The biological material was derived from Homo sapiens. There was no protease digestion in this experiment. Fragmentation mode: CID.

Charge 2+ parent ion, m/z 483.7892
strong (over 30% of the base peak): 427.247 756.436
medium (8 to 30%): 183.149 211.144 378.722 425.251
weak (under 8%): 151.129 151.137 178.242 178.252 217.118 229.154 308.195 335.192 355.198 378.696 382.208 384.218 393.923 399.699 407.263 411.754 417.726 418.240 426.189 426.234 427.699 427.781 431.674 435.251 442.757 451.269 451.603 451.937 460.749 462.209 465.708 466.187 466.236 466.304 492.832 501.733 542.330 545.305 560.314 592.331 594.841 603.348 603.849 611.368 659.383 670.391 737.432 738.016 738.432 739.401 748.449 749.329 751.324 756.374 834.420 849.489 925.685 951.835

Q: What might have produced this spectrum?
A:
1) LPPVNRATV	99%

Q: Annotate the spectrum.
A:
  560.314 y5
  659.383 y6
  756.436 y7
  378.722 y7 2+
  427.247 y8 2+
  211.144 b2
  308.195 b3
  407.263 b4
  748.449 b7
  849.489 b8
  425.251 b8 2+
  738.432 y7-H2O
  418.240 y8-H2O 2+
  183.149 a2

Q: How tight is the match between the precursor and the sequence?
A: Computed m/z 483.7902, giving -2.0 ppm error.

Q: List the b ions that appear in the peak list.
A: b2, b3, b4, b7 and b8.

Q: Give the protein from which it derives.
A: Arf-GAP with Rho-GAP domain, ANK repeat and PH domain-containing protein 1 (ARAP1, Q96P48), residues 1074 to 1082.

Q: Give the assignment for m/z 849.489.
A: m/z 849.489: b8, the first 8 residues (LPPVNRAT), charge 1+.